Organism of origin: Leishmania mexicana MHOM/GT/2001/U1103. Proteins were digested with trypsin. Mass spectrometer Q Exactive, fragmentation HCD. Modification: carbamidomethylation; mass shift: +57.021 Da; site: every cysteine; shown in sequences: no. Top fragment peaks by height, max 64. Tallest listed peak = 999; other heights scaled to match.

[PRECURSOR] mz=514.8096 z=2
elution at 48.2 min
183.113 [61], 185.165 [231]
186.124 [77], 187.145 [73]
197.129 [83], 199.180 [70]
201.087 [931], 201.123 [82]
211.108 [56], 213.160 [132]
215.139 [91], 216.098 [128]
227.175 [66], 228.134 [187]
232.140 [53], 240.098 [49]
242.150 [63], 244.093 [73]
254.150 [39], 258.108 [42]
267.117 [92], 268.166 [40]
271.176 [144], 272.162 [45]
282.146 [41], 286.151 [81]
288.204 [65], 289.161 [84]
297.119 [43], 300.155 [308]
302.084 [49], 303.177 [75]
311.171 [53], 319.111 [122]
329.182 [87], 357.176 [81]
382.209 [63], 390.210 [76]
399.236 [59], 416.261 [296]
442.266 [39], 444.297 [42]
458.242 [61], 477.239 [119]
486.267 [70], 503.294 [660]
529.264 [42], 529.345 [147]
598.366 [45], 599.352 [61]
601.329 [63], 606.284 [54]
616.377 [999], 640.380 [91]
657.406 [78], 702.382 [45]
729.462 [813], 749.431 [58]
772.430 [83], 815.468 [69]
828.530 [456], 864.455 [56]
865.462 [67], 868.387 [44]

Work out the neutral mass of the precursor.
Neutral mass: 1027.605 Da; formula: (m/z − 1.00728) × 2.

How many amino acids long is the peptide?
9 residues long.

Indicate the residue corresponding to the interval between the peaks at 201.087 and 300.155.
Spacing 99.068 -> valine (V), residue mass 99.068.

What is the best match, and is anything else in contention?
{"AEVLLSQLR": "very high, 99%"}

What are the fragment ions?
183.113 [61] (internal LS-18), 185.165 [231] (internal VL-28)
186.124 [77] (none), 187.145 [73] (none)
197.129 [83] (none), 199.180 [70] (internal LL-28)
201.087 [931] (b2), 201.123 [82] (internal LS)
211.108 [56] (none), 213.160 [132] (internal VL)
215.139 [91] (none), 216.098 [128] (internal SQ)
227.175 [66] (internal LL), 228.134 [187] (none)
232.140 [53] (none), 240.098 [49] (none)
242.150 [63] (internal QL), 244.093 [73] (none)
254.150 [39] (none), 258.108 [42] (none)
267.117 [92] (none), 268.166 [40] (none)
271.176 [144] (y2-17), 272.162 [45] (a3)
282.146 [41] (b3-18), 286.151 [81] (none)
288.204 [65] (y2), 289.161 [84] (none)
297.119 [43] (none), 300.155 [308] (b3)
302.084 [49] (none), 303.177 [75] (none)
311.171 [53] (internal LSQ-18), 319.111 [122] (none)
329.182 [87] (internal LSQ), 357.176 [81] (none)
382.209 [63] (none), 390.210 [76] (none)
399.236 [59] (y3-17), 416.261 [296] (y3)
442.266 [39] (internal LLSQ), 444.297 [42] (none)
458.242 [61] (none), 477.239 [119] (none)
486.267 [70] (y4-17), 503.294 [660] (y4)
529.264 [42] (none), 529.345 [147] (none)
598.366 [45] (y5-18), 599.352 [61] (y5-17)
601.329 [63] (none), 606.284 [54] (none)
616.377 [999] (y5), 640.380 [91] (none)
657.406 [78] (none), 702.382 [45] (none)
729.462 [813] (y6), 749.431 [58] (none)
772.430 [83] (none), 815.468 [69] (none)
828.530 [456] (y7), 864.455 [56] (none)
865.462 [67] (none), 868.387 [44] (none)

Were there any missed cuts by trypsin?
Missed cleavages: none.

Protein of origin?
EF-hand domain-containing protein (LMXM_11_0810, E9ANM5), residues 392 to 400.

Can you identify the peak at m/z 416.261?
That peak, m/z 416.261, is y3: the last 3 residues (QLR), charge 1+.